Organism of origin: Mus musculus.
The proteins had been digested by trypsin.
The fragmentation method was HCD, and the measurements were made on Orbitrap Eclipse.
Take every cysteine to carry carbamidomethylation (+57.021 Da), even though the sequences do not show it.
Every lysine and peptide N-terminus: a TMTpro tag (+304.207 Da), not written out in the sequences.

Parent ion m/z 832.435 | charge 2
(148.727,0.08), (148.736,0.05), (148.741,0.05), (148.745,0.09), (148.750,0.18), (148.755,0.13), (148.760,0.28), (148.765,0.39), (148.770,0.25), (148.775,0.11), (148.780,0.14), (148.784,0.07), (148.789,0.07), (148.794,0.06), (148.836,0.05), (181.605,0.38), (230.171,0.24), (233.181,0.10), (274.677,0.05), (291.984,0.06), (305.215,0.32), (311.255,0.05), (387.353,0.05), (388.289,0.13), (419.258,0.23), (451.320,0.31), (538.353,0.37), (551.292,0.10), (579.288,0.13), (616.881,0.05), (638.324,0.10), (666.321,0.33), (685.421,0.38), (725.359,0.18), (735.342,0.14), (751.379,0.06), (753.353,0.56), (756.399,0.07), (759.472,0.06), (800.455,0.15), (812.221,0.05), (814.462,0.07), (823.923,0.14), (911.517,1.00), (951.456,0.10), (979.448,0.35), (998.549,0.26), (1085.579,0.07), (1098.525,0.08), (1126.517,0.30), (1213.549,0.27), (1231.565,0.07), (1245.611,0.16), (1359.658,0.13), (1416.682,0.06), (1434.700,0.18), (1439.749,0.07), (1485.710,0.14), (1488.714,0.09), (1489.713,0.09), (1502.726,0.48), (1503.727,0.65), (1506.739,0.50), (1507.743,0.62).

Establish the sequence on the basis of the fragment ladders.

Precursor record: m/z 832.435 | charge 2+ | neutral mass 1662.855 Da.

The y-ion series, read from the C-terminus, with a start of 19.018 (water plus a proton):
y1 451.320: +432.302 = K(+304.21)
y2 538.353: +87.033 = S
y3 685.421: +147.068 = F
y4 814.462: +129.041 = E
y5 911.517: +97.055 = P
y6 998.549: +87.032 = S
y7 1085.579: +87.030 = S
y8 1245.611: +160.032 = C(+57.02)
The gap from the last y ion to the whole peptide (MH+) is 418.25, which corresponds to N with the terminal +304.21

From the N-terminus, the b series, with one proton (1.007) as its origin:
b1 419.258: +418.251 = N with the terminal +304.21
b2 579.288: +160.030 = C(+57.02)
b3 666.321: +87.033 = S
b4 753.353: +87.032 = S
b6 979.448: +226.095 = a gap (could be E + P, in either order)
b7 1126.517: +147.069 = F
b8 1213.549: +87.032 = S
MH+ - H2O - last b ion: 432.30 = K(+304.21)

NCSSPEFSK matches; calculated mass 1662.853 Da.

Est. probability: 99%
Ion assignments:
* 305.215 = tag ion
* 419.258 = b1
* 451.320 = y1
* 538.353 = y2
* 551.292 = a2
* 579.288 = b2
* 638.324 = a3
* 666.321 = b3
* 685.421 = y3
* 725.359 = a4
* 735.342 = b4-H2O
* 753.353 = b4
* 814.462 = y4
* 823.923 = p-NH3(2+)
* 911.517 = y5
* 951.456 = a6
* 979.448 = b6
* 998.549 = y6
* 1085.579 = y7
* 1098.525 = a7
* 1126.517 = b7
* 1213.549 = b8
* 1245.611 = y8